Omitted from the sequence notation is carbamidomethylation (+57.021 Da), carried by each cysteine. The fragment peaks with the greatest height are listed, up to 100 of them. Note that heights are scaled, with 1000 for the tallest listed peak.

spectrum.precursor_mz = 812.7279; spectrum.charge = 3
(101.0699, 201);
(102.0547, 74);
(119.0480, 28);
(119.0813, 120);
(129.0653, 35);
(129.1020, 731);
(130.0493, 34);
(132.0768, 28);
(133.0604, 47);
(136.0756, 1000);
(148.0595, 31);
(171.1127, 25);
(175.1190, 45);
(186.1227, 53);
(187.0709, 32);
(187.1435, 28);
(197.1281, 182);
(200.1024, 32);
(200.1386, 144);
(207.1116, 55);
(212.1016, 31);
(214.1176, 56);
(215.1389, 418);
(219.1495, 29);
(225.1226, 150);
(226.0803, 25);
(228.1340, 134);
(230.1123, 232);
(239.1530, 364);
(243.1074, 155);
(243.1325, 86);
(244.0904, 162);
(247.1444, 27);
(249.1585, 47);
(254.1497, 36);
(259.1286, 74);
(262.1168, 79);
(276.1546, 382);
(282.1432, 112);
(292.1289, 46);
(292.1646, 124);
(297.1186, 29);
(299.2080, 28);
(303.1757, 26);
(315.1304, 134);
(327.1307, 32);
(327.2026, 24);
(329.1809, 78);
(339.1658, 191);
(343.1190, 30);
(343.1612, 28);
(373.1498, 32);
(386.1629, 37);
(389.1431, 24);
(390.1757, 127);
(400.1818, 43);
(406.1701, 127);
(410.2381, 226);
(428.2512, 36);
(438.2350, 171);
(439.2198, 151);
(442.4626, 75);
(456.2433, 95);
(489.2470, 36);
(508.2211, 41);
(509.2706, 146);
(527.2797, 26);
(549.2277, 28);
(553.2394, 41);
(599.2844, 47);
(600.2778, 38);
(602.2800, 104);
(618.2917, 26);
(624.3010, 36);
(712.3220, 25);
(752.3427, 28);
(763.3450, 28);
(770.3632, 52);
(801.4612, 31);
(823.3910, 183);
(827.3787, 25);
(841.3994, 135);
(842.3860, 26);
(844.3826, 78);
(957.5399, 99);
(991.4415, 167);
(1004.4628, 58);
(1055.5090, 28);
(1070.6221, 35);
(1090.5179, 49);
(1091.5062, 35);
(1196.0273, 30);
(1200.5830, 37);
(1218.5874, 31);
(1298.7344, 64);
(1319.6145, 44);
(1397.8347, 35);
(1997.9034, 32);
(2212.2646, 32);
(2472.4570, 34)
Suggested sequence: ELGGVADQAYITQVFNQYYKE 99%
Formula: C111H162N26O36
Monoisotopic mass: 2435.1645 Da
Error: -1.1 ppm
Share of listed intensity explained: 64%
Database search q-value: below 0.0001
Protein: M18 family aminopeptidase (HMPREF9195_01583, A0AA87NQY1)
Measured neutral mass: 2435.162 Da
Ions assigned:
mz,ion
148.0595,y1
276.1546,y2
439.2198,y3
602.2800,y4
844.3826,y6
991.4415,y7
1090.5179,y8
1319.6145,y10
243.1325,b2
456.2433,b5
527.2797,b6
770.3632,b8
841.3994,b9
1004.4628,b10
1218.5874,b12
130.0493,y1-H2O
259.1286,y2-NH3
712.3220,y5-H2O
225.1226,b2-H2O
282.1432,b3-H2O
339.1658,b4-H2O
438.2350,b5-H2O
509.2706,b6-H2O
624.3010,b7-H2O
752.3427,b8-H2O
823.3910,b9-H2O
1200.5830,b12-H2O
102.0547,a1
215.1389,a2
428.2512,a5
171.1127,int(LG)
187.0709,int(AD)
200.1024,int(QA)
212.1016,int(TQ-H2O)
214.1176,int(GGV)
219.1495,int(VF-CO)
230.1123,int(TQ)
243.1074,int(NQ)
244.0904,int(DQ)
247.1444,int(VF)
262.1168,int(FN)
292.1289,int(QY)
292.1646,int(YK)
315.1304,int(ADQ)
327.1307,int(YY)
329.1809,int(TQV)
343.1612,int(GVAD)
386.1629,int(ADQA)
390.1757,int(FNQ)
406.1701,int(NQY)
553.2394,int(FNQY)
101.0699,Q immonium
136.0756,Y immonium
Another precursor seems to contribute: NIVDLIGANVVVSVGR [z=2] - y1 175.1190, b2 228.1340, b3 327.2026, y10 957.5399, y11 1070.6221, y13 1298.7344

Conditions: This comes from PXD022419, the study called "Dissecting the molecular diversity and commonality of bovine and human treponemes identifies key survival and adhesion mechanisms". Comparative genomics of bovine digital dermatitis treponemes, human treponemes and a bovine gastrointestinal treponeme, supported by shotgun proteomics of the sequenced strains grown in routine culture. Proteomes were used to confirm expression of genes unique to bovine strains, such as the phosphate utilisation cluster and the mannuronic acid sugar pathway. Sample details: material: cell pellet. The digest was prepared with trypsin. Spectrometer: Q Exactive.